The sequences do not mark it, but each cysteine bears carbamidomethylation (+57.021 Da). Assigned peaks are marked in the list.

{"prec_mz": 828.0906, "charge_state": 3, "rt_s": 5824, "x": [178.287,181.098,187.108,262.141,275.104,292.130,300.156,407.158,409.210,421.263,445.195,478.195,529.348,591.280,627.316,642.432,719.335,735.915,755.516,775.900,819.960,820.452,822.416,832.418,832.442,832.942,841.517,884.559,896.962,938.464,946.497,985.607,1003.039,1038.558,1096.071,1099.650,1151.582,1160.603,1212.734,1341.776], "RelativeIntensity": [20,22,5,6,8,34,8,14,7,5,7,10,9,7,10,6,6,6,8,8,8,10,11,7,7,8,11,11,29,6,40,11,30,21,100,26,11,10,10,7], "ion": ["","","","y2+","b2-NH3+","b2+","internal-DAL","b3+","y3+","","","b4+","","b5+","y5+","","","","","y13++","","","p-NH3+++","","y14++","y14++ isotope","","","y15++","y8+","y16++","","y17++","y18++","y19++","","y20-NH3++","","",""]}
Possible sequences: {"YQDALVELAELRE[+14.0157]PVDAFFDK": 0.35, "YQDALVELAE[+14.0157]LREPVDAFFDK": 0.35, "YQDALVELAELR[+14.0157]EPVDAFFDK": 0.15, "another sequence or form": 0.15}
The peaks do not settle the modification site.
Protein: Glycine--tRNA ligase beta subunit (glyS, P67031)
Protein positions: 634-654
Organism: Escherichia coli
Measured neutral mass: 2481.250 Da

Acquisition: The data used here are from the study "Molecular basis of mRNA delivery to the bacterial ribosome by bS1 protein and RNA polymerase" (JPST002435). The analysed material came from Escherichia coli. Experimental condition: fraction: peptide SEC fraction 8. The proteins were cleaved with trypsin. The peptide ions were fragmented by HCD; the mass spectrometer was Orbitrap Fusion Lumos.